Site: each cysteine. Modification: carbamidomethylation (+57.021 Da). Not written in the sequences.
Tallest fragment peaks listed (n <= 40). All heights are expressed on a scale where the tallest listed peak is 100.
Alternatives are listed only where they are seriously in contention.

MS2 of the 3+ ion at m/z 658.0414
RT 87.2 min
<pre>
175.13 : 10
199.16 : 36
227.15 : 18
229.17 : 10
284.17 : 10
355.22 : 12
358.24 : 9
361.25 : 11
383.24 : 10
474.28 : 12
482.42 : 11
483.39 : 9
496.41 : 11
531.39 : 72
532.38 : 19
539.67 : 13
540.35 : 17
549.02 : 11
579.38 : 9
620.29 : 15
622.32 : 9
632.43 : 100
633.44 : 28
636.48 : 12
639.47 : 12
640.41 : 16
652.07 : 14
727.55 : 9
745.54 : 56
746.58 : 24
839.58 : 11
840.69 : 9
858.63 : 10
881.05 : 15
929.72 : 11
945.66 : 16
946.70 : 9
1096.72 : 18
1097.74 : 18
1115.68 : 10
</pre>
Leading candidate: LIGVVNNESTSLLTGLSVR
Assignment confidence: firm
Other possibilities: none
Modifications: none
Molecular formula: C85H150N24O29
Theoretical neutral mass: 1971.1001 Da
Precursor error: +1.2 ppm
Bonds covered: 13 of 18
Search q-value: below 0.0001
Measured neutral mass: 1971.102 Da
Residues the ladder does not order: N6-E8, S9-T10, S17-V18
Assigned peaks: 175.13: y1 | 361.25: y3 | 474.28: y4 | 531.39: y5 | 632.43: y6 | 745.54: y7 | 858.63: y8 | 945.66: y9 | 227.15: b2 | 284.17: b3 | 383.24: b4 | 482.42: b5 | 839.58: b8 | 727.55: y7-H2O | 1115.68: y11-H2O | 579.38: b6-NH3 | 549.02: b11-H2O 2+ | 199.16: a2 | 652.07: precursor-H2O 3+ | 532.38: y5 isotope | 633.44: y6 isotope | 746.58: y7 isotope | 946.70: y9 isotope

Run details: The sample comes from Toxoplasma gondii. The protease used was trypsin. Acquired on Orbitrap Eclipse. Fragment m/z values are accurate only to about 0.5.